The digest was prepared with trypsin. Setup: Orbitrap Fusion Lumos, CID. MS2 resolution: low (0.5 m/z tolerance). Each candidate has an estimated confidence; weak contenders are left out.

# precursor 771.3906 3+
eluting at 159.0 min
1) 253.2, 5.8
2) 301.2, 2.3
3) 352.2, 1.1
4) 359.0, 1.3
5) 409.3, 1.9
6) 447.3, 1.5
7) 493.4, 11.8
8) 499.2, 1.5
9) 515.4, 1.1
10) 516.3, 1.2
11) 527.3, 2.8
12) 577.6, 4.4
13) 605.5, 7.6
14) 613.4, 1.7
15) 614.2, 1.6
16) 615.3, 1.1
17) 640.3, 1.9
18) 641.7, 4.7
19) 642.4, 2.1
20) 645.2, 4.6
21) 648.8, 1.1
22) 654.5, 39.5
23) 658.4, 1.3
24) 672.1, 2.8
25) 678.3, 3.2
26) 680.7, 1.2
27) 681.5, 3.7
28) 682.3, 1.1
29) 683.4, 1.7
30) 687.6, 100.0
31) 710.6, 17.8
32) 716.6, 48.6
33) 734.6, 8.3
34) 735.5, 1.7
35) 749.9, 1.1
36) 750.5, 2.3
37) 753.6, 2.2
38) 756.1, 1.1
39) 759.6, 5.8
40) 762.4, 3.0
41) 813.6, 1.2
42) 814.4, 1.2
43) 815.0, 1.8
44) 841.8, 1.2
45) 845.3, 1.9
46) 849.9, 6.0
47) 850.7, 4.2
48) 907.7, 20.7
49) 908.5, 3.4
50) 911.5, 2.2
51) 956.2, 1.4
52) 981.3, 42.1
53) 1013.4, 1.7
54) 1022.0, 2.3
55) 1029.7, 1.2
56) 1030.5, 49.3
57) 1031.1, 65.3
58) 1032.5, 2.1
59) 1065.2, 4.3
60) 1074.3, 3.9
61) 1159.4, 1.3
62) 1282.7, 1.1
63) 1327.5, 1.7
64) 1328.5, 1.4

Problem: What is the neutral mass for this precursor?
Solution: From (m/z − 1.00728) × 3 we get 2311.150 Da.

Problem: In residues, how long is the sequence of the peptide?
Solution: 17 residues in total.

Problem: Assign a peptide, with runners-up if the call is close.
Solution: (+229.16)-EK(+229.16)TPAPAEGQC(+57.02)ADFVSF, probability 0.99

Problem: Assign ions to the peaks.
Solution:
- y(2), 253.2
- b(5) 2+, 493.4
- b(7) 2+, 577.6
- b(2), 716.6
- b(10) 2+, 734.6
- b(12) 2+, 849.9
- b(13) 2+, 907.7
- b(14) 2+, 981.3
- y(9), 1030.5
- b(16)-H2O 2+, 1065.2
- b(16) 2+, 1074.3

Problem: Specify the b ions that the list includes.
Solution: b2, b5, b7, b10, b12, b13, b14 and b16.